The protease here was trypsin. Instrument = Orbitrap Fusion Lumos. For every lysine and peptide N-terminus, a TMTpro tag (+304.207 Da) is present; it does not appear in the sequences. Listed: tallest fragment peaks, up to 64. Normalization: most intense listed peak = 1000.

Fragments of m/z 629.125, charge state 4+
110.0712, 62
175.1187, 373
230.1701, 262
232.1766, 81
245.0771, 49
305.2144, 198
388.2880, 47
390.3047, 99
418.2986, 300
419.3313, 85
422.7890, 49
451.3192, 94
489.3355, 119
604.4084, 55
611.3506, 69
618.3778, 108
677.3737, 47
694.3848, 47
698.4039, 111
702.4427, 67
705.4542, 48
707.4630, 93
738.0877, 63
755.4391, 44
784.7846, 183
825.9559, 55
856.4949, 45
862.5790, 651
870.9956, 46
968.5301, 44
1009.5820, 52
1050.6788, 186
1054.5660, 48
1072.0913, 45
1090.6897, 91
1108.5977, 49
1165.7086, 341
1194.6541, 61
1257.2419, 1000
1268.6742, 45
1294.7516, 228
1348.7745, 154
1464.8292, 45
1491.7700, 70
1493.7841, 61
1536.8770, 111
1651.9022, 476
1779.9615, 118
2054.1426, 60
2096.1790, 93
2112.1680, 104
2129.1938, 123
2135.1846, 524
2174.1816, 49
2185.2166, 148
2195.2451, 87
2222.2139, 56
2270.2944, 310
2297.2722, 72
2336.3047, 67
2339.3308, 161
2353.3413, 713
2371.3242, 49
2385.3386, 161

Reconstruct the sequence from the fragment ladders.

The precursor at m/z 629.125, charge 4+, has a neutral mass of 2512.471 Da.

y series from the C-terminal end, starting value H2O + H+ (19.018):
y1 175.1187: +156.1009 = R
y(n) 1090.6897: +915.5710 = unidentified residues
y(n) 1348.7745: +258.0848 = a mass that would fit E + E
y(n) 2096.1790: +747.4045 = unidentified residues
Step from the final y ion to the whole peptide (MH+): 417.30 = L/I with the terminal +304.21

b series, read from the N-terminus, starting from a proton (1.007):
b1 418.2986: +417.2913 = L/I with the terminal +304.21
b2 489.3355: +71.0369 = A
b3 618.3778: +129.0423 = E
b4 1050.6788: +432.3010 = K(+304.21)
b5 1165.7086: +115.0298 = D
b6 1294.7516: +129.0430 = E
b8 1536.8770: +242.1254 = a gap consistent with E + L/I

b 1294.7516 plus y 1090.6897 differs from the neutral mass plus two protons by 129.04 = E
b 1536.8770 plus y 1090.6897 differs from the neutral mass plus two protons by 113.08 = L/I
b 1536.8770 plus y 175.1187 differs from the neutral mass plus two protons by 802.49 = unidentified residues

What the steps support is LAEKDEEL[gap 802.49]R; they leave the rest open. L stands for leucine or isoleucine, which have the same mass.

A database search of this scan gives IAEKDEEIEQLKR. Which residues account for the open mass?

EQLK(tmtpro) weighs 802.487, for the gap of 802.49.
Peptide mass: 2512.468 Da (calculated).

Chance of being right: 99%
Peak identities: 1257.2419 = p++ | 175.1187 = y1 | 1165.7086 = b5 | 418.2986 = b1 | 1294.7516 = b6 | 305.2144 = tag ion | 1050.6788 = b4 | 1348.7745 = y8 | 489.3355 = b2 | 1536.8770 = b8 | 618.3778 = b3 | 390.3047 = a1 | 2096.1790 = y12 | 1090.6897 = y6 | 677.3737 = EKD internal